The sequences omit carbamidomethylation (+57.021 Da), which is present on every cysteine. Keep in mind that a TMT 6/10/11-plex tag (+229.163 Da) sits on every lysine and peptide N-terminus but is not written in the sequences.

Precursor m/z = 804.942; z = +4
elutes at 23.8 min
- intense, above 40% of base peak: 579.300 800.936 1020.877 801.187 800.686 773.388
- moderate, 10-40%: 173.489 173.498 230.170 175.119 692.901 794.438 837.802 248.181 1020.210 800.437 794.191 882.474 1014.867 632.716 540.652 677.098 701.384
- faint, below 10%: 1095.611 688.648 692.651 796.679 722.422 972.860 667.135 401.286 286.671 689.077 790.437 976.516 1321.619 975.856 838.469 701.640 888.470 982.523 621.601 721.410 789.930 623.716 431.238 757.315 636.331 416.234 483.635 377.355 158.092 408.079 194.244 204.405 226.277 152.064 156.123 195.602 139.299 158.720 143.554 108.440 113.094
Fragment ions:
y1 175.119
y6 636.331
y13 1321.619
y15^2 888.470
y17^2 1095.611
y22^3 882.474
y24^3 972.860
b2 416.234
b3^2 286.671
b10^2 721.410
b12^3 632.716
b15^3 722.422
y1-17 158.092
precursor-18^4 800.437
precursor-17^4 800.686
cleaved tag 230.170
precursor-17^4 isotope 800.936
precursor-17^4 2nd isotope 801.187
Sequences that fit:
1. ADRPATGEGKPKPATSEEASSTSVR | 90%
Elemental formula: C127[13C]12H233N36[15N]3O47

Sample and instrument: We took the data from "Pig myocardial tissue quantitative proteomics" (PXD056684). Sample origin: Sus scrofa domesticus. Experimental condition: strain: Large White; material: myocardial tissue. Proteins were subjected to digestion with trypsin. Fragmentation by HCD; spectra measured on Orbitrap Fusion.